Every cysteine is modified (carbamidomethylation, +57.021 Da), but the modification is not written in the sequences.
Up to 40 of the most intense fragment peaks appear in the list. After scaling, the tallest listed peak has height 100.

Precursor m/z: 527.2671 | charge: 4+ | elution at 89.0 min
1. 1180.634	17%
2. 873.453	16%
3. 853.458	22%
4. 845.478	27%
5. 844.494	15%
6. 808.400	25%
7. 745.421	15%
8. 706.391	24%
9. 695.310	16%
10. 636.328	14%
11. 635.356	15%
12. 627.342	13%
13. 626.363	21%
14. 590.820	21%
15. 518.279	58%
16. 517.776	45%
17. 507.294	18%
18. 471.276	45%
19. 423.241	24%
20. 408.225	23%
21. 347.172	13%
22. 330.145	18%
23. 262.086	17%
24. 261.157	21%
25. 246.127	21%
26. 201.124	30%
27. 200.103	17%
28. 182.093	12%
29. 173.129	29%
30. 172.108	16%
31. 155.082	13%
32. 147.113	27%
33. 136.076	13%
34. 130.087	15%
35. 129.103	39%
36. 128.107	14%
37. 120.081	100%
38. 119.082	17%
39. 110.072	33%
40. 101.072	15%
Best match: VTCLEWHPTHPSTVAVGSK
Probability correct: 0.90
Mods: only the fixed ones | Calculated mass: 2105.0364 Da | Precursor error: +1.4 ppm | Share of listed intensity explained: 32% | Bonds covered: 5 of 18 | Precursor neutral mass: 2105.039 Da
Identified fragments:
1. 1180.634	17% y12
2. 873.453	16% y16 2+
3. 853.458	22% ?
4. 845.478	27% y9
5. 844.494	15% ?
6. 808.400	25% y15-NH3 2+
7. 745.421	15% ?
8. 706.391	24% ?
9. 695.310	16% ?
10. 636.328	14% ?
11. 635.356	15% ?
12. 627.342	13% ?
13. 626.363	21% ?
14. 590.820	21% y12 2+
15. 518.279	58% ?
16. 517.776	45% ?
17. 507.294	18% ?
18. 471.276	45% ?
19. 423.241	24% y9 2+
20. 408.225	23% ?
21. 347.172	13% ?
22. 330.145	18% ?
23. 262.086	17% ?
24. 261.157	21% ?
25. 246.127	21% ?
26. 201.124	30% b2
27. 200.103	17% ?
28. 182.093	12% ?
29. 173.129	29% a2
30. 172.108	16% ?
31. 155.082	13% ?
32. 147.113	27% y1
33. 136.076	13% ?
34. 130.087	15% y1-NH3
35. 129.103	39% y1-H2O
36. 128.107	14% ?
37. 120.081	100% ?
38. 119.082	17% ?
39. 110.072	33% immonium H
40. 101.072	15% ?

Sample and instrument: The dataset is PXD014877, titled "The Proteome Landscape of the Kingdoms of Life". Conditions of this sample: organism: Gallus gallus; fraction: high-pH fraction 7. Protease used: trypsin. Instrument: Q Exactive, HCD.